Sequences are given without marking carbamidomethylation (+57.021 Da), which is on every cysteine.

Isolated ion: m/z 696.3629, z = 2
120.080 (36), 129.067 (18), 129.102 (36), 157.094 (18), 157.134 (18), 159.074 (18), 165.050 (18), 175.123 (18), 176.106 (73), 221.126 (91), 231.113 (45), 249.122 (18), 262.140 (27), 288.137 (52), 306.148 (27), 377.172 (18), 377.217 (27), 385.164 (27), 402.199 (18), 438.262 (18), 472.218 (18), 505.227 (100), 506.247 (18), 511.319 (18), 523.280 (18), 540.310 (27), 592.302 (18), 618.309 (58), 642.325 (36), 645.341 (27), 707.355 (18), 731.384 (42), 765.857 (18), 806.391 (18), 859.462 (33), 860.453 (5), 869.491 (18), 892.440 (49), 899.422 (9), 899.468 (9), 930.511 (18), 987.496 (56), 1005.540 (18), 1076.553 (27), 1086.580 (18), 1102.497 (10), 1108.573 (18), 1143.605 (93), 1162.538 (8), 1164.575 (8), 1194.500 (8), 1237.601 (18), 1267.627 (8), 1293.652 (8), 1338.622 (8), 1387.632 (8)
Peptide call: FTGVGAQILGADDK [99%]
Elemental formula: C61H98N16O21
Calculated monoisotopic mass: 1390.7092 Da
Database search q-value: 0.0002
Peak identities:
120.080 36 imm(F)
129.067 18 int(GA)
129.102 36 y1-H2O
157.094 18 ?
157.134 18 ?
159.074 18 ?
165.050 18 ?
175.123 18 ?
176.106 73 ?
221.126 91 a2
231.113 45 b2-H2O
249.122 18 b2
262.140 27 y2
288.137 52 b3-H2O
306.148 27 b3
377.172 18 y3
377.217 27 ?
385.164 27 ?
402.199 18 ?
438.262 18 ?
472.218 18 ?
505.227 100 y5
506.247 18 ?
511.319 18 ?
523.280 18 ?
540.310 27 ?
592.302 18 ?
618.309 58 y6
642.325 36 ?
645.341 27 ?
707.355 18 ?
731.384 42 y7
765.857 18 ?
806.391 18 ?
859.462 33 y8
860.453 5 ?
869.491 18 b9-H2O
892.440 49 ?
899.422 9 ?
899.468 9 ?
930.511 18 ?
987.496 56 y10
1005.540 18 ?
1076.553 27 ?
1086.580 18 y11
1102.497 10 ?
1108.573 18 ?
1143.605 93 y12
1162.538 8 ?
1164.575 8 ?
1194.500 8 ?
1237.601 18 ?
1267.627 8 ?
1293.652 8 ?
1338.622 8 ?
1387.632 8 ?

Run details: The sample was prepared from Cicer arietinum. Experimental condition: material: seed; extract: TiO2 phosphopeptide enrichment. Enzymatic digestion was performed using trypsin. Run on TripleTOF 6600.